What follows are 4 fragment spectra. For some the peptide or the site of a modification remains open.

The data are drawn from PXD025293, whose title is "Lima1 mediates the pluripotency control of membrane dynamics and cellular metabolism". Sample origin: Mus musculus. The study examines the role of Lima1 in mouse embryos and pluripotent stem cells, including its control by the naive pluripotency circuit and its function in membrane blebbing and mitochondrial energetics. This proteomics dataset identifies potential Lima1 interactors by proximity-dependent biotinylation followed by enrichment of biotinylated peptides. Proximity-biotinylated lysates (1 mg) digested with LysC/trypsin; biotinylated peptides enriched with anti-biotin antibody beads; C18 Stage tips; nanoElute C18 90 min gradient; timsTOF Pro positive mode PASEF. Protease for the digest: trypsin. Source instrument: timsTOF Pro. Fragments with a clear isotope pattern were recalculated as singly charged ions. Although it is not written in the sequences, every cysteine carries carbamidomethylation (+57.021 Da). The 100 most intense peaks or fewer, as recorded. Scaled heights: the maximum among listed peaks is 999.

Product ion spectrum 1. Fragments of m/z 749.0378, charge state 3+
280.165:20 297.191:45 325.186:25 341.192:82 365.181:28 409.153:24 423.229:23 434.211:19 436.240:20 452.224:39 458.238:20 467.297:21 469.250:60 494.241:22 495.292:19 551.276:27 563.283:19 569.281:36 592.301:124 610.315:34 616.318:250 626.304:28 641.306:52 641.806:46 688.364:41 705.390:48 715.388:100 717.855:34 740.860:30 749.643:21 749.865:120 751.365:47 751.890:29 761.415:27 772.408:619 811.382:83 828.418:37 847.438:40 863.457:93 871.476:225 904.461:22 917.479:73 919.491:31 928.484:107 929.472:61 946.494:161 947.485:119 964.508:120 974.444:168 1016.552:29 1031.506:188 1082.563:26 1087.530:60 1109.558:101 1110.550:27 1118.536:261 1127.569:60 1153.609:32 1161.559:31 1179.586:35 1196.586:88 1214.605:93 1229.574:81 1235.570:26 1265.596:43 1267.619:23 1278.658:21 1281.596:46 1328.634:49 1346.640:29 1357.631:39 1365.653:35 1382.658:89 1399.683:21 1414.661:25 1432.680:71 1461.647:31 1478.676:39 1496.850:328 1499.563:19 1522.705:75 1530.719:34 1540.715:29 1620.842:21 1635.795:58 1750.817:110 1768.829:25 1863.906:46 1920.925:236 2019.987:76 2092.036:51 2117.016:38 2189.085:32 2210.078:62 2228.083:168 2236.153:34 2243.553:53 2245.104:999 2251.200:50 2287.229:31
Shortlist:
  GPAVGIDLGT[-18.0106]TYSCVGVFQHGK (40%)
  GPAVGID[-18.0106]LGTTYSCVGVFQHGK (30%)
  GPAVGIDLGTT[-18.0106]YSCVGVFQHGK (10%)
Matched peaks (best match): 297.191 [a4], 325.186 [b4], 341.192 [y3], 436.240 [y8 2+], 452.224 [y4-NH3], 467.297 [a6], 469.250 [y4], 495.292 [b6], 592.301 [b7-H2O], 610.315 [b7], 616.318 [y5], 641.306 [y11 2+], 641.806 [y11 2+ isotope], 705.390 [b8-H2O], 715.388 [y6], 772.408 [y7], 863.457 [b10], 871.476 [y8], 946.494 [b11-H2O], 964.508 [b11], 1031.506 [y9], 1109.558 [b12-H2O], 1118.536 [y10], 1127.569 [b12], 1196.586 [b13-H2O], 1214.605 [b13], 1281.596 [y11], 1382.658 [y12], 1522.705 [y14], 1530.719 [b16], 1635.795 [y15], 1750.817 [y16], 1863.906 [y17], 1920.925 [y18], 2019.987 [y19], 2245.104 [prec]

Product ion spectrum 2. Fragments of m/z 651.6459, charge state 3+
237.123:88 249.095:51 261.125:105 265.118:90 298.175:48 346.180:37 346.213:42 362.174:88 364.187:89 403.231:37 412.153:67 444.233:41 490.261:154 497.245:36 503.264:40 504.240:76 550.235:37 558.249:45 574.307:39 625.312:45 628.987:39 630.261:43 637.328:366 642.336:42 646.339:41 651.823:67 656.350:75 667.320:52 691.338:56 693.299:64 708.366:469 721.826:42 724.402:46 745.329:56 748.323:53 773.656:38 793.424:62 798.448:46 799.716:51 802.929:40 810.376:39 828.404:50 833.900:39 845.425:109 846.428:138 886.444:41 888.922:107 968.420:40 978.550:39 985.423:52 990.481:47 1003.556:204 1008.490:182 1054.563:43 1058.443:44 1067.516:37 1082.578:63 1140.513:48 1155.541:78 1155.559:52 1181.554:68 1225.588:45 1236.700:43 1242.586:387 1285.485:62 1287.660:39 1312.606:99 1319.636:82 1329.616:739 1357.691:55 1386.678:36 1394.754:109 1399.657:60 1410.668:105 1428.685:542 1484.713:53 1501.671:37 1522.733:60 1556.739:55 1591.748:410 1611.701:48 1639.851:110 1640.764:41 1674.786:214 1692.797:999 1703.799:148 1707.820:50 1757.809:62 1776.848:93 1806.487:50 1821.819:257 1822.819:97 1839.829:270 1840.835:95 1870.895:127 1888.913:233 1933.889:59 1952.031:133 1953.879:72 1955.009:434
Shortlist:
  IM[+15.9949]TYVSSFYHAFSGAQK (99%)
Chemical formula: C90H129N21O26S
Share of listed intensity explained: 58%
Matched peaks: 237.123 [y5-NH3 2+], 261.125 [b2], 265.118 [internal TY], 298.175 [b3-CH4SO], 346.213 [y3], 362.174 [b3], 364.187 [internal TYV], 403.231 [y4], 412.153 [internal M[+15.9949]TY], 490.261 [y5], 637.328 [y6], 691.338 [y7-NH3], 708.366 [y7], 828.404 [y8-NH3], 845.425 [y8], 990.481 [y9-H2O], 1008.490 [y9], 1155.559 [y10], 1181.554 [b10-CH4SO], 1242.586 [y11], 1312.606 [y12-NH3], 1329.616 [y12], 1399.657 [b12-CH4SO], 1410.668 [y13-H2O], 1428.685 [y13], 1591.748 [y14], 1674.786 [y15-H2O], 1692.797 [y15], 1821.819 [y16-H2O], 1822.819 [y16-H2O isotope], 1839.829 [y16], 1840.835 [y16 isotope]

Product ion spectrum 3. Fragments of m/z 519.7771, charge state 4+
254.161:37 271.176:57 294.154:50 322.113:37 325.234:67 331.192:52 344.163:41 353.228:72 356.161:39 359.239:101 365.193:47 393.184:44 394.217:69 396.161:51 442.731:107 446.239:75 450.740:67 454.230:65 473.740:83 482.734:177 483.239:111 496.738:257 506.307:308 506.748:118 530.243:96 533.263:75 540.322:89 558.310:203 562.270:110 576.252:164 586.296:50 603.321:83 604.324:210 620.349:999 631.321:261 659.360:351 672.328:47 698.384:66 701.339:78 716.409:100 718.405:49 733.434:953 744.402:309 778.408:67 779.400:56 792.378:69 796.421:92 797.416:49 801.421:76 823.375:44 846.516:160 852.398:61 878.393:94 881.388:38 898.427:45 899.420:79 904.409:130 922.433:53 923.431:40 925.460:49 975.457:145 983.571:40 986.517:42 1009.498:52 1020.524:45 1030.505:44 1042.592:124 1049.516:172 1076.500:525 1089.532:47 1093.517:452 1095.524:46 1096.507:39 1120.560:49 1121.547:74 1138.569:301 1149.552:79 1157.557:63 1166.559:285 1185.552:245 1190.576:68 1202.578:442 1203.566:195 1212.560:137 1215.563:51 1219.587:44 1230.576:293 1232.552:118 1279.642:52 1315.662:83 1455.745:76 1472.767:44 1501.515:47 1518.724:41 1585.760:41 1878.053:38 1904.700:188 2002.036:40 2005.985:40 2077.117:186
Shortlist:
  RPVM[+15.9949]SNHT[-18.0106]ATHILNFALR (85%)
Chemical formula: C91H146N30O24S
Share of listed intensity explained: 44%
From protein: Alanine--tRNA ligase, cytoplasmic (Aars1, Q8BGQ7)
Protein's organism: Mus musculus
Matched peaks: 254.161 [b2], 271.176 [y2-NH3], 294.154 [b5 2+], 325.234 [a3], 344.163 [internal PVM[+15.9949]], 353.228 [b3], 359.239 [y3], 393.184 [internal HT[-18.0106]AT], 446.239 [internal LNFA], 496.738 [b9 2+], 506.307 [y4], 603.321 [y5-NH3], 620.349 [y5], 672.328 [b12 2+], 701.339 [b6], 716.409 [y6-NH3], 733.434 [y6], 846.516 [y7], 904.409 [b8-NH3], 983.571 [y8], 1076.500 [b10-NH3], 1093.517 [b10], 1202.578 [a11], 1212.560 [b11-H2O], 1230.576 [b11], 1472.767 [y13-NH3]

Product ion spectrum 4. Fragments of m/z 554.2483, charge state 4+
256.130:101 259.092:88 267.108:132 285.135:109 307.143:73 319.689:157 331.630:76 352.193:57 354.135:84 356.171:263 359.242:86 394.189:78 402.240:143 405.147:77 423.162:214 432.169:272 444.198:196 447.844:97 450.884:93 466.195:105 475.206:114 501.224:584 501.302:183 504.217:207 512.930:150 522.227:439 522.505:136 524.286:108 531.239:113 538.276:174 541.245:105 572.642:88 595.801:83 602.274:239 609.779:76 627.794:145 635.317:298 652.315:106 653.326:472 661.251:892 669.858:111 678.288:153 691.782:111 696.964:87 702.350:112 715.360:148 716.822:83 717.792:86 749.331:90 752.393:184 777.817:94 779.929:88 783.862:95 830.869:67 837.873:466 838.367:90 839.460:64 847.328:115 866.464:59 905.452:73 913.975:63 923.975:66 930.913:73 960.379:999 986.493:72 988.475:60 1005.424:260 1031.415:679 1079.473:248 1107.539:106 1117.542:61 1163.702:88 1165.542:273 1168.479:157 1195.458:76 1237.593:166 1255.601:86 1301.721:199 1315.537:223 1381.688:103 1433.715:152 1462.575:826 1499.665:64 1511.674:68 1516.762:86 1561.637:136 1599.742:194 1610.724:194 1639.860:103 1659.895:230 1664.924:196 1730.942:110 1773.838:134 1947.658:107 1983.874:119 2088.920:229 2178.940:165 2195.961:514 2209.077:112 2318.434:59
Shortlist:
  EHSSVLVM[+15.9949]FHAP[+15.9949]WCGHCK (50%)
  EHSSVLVM[+15.9949]FHAPW[+15.9949]CGHCK (25%)
Matched peaks (best match): 267.108 [b2], 285.135 [internal FH], 307.143 [y2], 354.135 [b3], 356.171 [internal FHA], 423.162 [b4-H2O], 432.169 [internal M[+15.9949]FH], 444.198 [y3], 501.224 [y4], 522.227 [b5-H2O], 531.239 [internal VM[+15.9949]FH], 627.794 [b11 2+], 635.317 [b6-H2O], 653.326 [b6], 661.251 [y5], 752.393 [b7], 837.873 [y13 2+], 847.328 [y6], 930.913 [y15 2+], 960.379 [y7], 1031.415 [y8], 1165.542 [b10-H2O], 1168.479 [y9], 1315.537 [y10], 1462.575 [y11], 1561.637 [y12], 1610.724 [y13-CH4SO]